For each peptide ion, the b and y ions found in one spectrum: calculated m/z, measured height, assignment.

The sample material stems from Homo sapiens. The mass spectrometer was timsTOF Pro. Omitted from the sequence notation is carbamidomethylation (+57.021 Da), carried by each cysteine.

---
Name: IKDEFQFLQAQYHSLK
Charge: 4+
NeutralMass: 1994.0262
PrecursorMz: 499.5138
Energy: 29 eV
masses: [347.229, 357.213, 484.288, 486.256, 487.756, 633.324, 647.351, 761.383, 775.410, 846.447, 908.451]
heights: [94, 80, 96, 100, 11, 29, 62, 24, 11, 27, 75]
assignment: ["y3", "b3", "y4", "b4", "y8 2+", "b5", "y5", "b6", "y6", "y7", "b7"]

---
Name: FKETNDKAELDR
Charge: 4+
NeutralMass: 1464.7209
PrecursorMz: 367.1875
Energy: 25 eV
masses: [276.171, 290.146, 368.169, 403.230, 405.213, 532.256, 532.273, 603.310, 735.331]
heights: [72, 55, 62, 100, 57, 77, 69, 99, 48]
assignment: ["b2", "y2", "b6 2+", "y3", "b3", "b9 2+", "y4", "y5", "b6"]

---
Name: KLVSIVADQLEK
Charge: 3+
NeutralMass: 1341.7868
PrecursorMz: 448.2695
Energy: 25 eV
masses: [341.255, 428.287, 517.298, 541.371, 632.325, 640.439, 703.362, 802.430]
heights: [41, 61, 65, 39, 100, 22, 38, 20]
assignment: ["b3", "b4", "y4", "b5", "y5", "b6", "y6", "y7"]

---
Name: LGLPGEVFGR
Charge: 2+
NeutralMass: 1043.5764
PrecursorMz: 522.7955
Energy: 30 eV
masses: [284.197, 379.209, 381.250, 478.277, 607.320, 664.341, 761.394, 874.478, 931.500]
heights: [19, 13, 13, 39, 16, 75, 100, 9, 15]
assignment: ["b3", "y3", "b4", "y4", "y5", "y6", "y7", "y8", "y9"]

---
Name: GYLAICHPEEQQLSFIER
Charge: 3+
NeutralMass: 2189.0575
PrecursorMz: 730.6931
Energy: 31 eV
masses: [221.092, 334.176, 382.719, 405.213, 417.246, 446.748, 510.777, 518.297, 564.314, 639.820, 651.346, 688.346, 713.825, 756.876, 764.430, 815.387, 836.891, 887.417, 892.489, 893.433, 928.952, 985.494, 1020.547, 1041.482, 1170.525, 1375.685, 1426.642, 1512.744]
heights: [33, 79, 67, 65, 59, 67, 84, 50, 81, 70, 82, 73, 55, 44, 81, 47, 45, 16, 25, 86, 75, 100, 19, 36, 25, 28, 15, 27]
assignment: ["b2", "b3", "y6 2+", "b4", "y3", "y7 2+", "y8 2+", "b5", "y4", "y10 2+", "y5", "y11 2+", "b12 2+", "y12 2+", "y6", "b7", "y13 2+", "b15 2+", "y7", "y14 2+", "y15 2+", "y16 2+", "y8", "b9", "b10", "y11", "b12", "y12"]

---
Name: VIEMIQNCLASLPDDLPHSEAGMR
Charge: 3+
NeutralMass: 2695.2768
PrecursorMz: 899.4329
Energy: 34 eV
masses: [342.202, 473.243, 586.327, 662.801, 714.385, 884.404, 934.935, 1055.986, 1172.580, 1242.569]
heights: [60, 60, 100, 86, 90, 41, 48, 63, 69, 49]
assignment: ["b3", "b4", "b5", "y12 2+", "b6", "y8", "y17 2+", "y19 2+", "b10", "y22 2+"]

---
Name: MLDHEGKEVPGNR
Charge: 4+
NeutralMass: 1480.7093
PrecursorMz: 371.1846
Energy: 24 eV
masses: [289.162, 346.183, 443.236, 497.218, 671.347, 856.464, 985.506]
heights: [76, 72, 100, 84, 91, 41, 42]
assignment: ["y2", "y3", "y4", "b4", "y6", "y8", "y9"]

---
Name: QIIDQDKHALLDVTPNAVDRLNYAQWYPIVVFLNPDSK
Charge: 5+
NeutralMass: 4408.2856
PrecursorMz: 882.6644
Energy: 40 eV
masses: [242.150, 355.234, 446.225, 460.248, 525.272, 560.267, 581.814, 673.352, 695.870, 696.382, 713.346, 795.928, 820.420, 919.488, 978.500, 1018.557, 1228.694]
heights: [42, 31, 42, 38, 70, 54, 25, 33, 61, 39, 16, 41, 47, 35, 100, 41, 22]
assignment: ["b2", "b3", "y4", "y8 2+", "b9 2+", "y5", "b10 2+", "y6", "b12 2+", "y12 2+", "b6", "b14 2+", "y7", "y8", "b8", "y9", "y11"]

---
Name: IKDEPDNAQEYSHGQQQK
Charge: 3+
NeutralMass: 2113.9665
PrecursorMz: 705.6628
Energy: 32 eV
masses: [242.186, 275.171, 357.213, 403.230, 442.211, 486.256, 488.236, 570.762, 588.310, 652.305, 698.336, 709.326, 725.369, 812.378, 812.401, 815.366, 879.888, 883.416, 937.401, 975.464, 1001.448, 1303.603]
heights: [62, 63, 93, 58, 41, 46, 56, 66, 61, 54, 84, 34, 49, 17, 50, 49, 100, 37, 83, 33, 47, 56]
assignment: ["b2", "y2", "b3", "y3", "b8 2+", "b4", "y8 2+", "b10 2+", "y5", "y11 2+", "b6", "y12 2+", "y6", "b7", "y7", "y14 2+", "y15 2+", "b8", "y16 2+", "y8", "y17 2+", "y11"]

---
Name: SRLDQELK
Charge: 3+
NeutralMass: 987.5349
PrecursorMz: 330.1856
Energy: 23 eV
masses: [260.197, 357.224, 389.239, 472.251, 517.298, 600.310, 632.325]
heights: [81, 50, 100, 77, 34, 61, 64]
assignment: ["y2", "b3", "y3", "b4", "y4", "b5", "y5"]